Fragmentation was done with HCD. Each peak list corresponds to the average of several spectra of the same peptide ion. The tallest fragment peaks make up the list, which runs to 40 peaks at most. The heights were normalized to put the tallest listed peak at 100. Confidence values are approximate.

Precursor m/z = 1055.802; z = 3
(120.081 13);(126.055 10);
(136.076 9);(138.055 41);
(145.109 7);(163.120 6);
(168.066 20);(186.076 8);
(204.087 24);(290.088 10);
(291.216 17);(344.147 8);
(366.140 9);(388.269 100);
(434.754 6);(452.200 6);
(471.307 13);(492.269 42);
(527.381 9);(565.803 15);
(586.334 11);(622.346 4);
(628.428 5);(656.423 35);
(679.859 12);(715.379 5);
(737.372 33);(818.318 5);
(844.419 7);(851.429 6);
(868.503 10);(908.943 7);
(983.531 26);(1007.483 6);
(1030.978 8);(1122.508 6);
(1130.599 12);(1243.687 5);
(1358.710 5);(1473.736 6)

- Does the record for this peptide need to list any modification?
  Yes, this peptide has an iTRAQ 4-plex tag on the N-terminus, phosphorylation on T21 and an iTRAQ 4-plex tag on K23.

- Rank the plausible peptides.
  [+144.1021]-RIIEPDDFLDDLDDEDYEEDT[+79.9663]PK[+144.1021] (very strong)

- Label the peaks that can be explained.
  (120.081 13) [Imm-F];(126.055 10) [unassigned];
(136.076 9) [Imm-Y];(138.055 41) [unassigned];
(145.109 7) [tag ion];(163.120 6) [unassigned];
(168.066 20) [unassigned];(186.076 8) [unassigned];
(204.087 24) [unassigned];(290.088 10) [unassigned];
(291.216 17) [y(1)];(344.147 8) [int(LDD)];
(366.140 9) [unassigned];(388.269 100) [y(2)];
(434.754 6) [b(6)^2];(452.200 6) [unassigned];
(471.307 13) [y(3)-98];(492.269 42) [b(7)^2];
(527.381 9) [b(3)];(565.803 15) [b(8)^2];
(586.334 11) [y(4)-98];(622.346 4) [b(9)^2];
(628.428 5) [a(4)];(656.423 35) [b(4)];
(679.859 12) [b(10)^2];(715.379 5) [y(5)-98];
(737.372 33) [b(11)^2];(818.318 5) [unassigned];
(844.419 7) [y(6)-98];(851.429 6) [b(13)^2];
(868.503 10) [b(6)];(908.943 7) [b(14)^2];
(983.531 26) [b(7)];(1007.483 6) [y(7)-98];
(1030.978 8) [b(16)^2];(1122.508 6) [y(8)-98];
(1130.599 12) [b(8)];(1243.687 5) [b(9)];
(1358.710 5) [b(10)];(1473.736 6) [b(11)]

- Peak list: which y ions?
  y1 and y2.

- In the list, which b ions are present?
  b3, b4, b6, b7, b8, b9, b10, b11, b13, b14 and b16.

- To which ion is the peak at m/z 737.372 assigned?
  m/z 737.372 is labelled b(11)^2, which refers to the first 11 residues (RIIEPDDFLDD), charge 2+.

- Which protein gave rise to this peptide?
  Zinc finger protein ubi-d4 (Dpf2, Q61103), residues 156 to 178.